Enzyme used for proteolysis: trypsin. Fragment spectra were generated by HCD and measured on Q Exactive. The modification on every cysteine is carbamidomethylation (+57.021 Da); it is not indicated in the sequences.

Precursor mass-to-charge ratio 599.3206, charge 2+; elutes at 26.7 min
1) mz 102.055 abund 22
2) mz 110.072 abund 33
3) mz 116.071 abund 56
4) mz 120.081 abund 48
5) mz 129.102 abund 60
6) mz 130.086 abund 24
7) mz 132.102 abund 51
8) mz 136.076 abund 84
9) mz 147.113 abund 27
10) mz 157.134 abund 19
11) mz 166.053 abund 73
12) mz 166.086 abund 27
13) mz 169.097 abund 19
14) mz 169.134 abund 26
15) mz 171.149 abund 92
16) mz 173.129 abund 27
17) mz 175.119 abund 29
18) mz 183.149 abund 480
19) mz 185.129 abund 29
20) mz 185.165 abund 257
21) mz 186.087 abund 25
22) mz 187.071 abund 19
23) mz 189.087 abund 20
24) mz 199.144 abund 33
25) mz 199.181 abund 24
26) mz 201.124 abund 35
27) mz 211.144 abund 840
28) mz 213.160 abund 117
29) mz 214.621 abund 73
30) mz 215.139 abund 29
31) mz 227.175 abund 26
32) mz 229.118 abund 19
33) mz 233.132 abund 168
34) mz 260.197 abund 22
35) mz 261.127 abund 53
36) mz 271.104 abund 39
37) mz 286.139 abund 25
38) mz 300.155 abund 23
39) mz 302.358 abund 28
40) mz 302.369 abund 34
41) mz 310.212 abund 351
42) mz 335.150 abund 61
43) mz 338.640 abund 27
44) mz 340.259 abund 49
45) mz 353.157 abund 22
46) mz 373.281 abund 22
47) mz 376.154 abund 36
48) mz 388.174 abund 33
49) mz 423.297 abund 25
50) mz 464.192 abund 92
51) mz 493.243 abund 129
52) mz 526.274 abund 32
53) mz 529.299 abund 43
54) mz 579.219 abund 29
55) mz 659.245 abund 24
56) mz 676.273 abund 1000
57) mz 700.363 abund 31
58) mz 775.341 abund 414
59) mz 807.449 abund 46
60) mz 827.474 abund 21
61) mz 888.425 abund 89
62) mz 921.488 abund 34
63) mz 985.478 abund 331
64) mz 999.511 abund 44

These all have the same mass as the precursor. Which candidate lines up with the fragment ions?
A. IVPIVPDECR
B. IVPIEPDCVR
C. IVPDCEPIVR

It's A: IVPIVPDECR. The matched b and y ions number 14 for A, 9 for B and 6 for C.

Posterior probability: 99%
Peak labels: 676.273 y5+, 211.144 int. PI, 183.149 int. PI-CO, 775.341 y6+, 310.212 b3+, 985.478 y8+, 185.165 a2+, 493.243 y8++, 213.160 b2+, 464.192 y3+, 888.425 y7+, 335.150 y2+, 388.174 y6++, 175.119 y1+, 579.219 y4+, 338.640 y5++, 423.297 b4+, 659.245 y5-NH3+, 102.055 imm E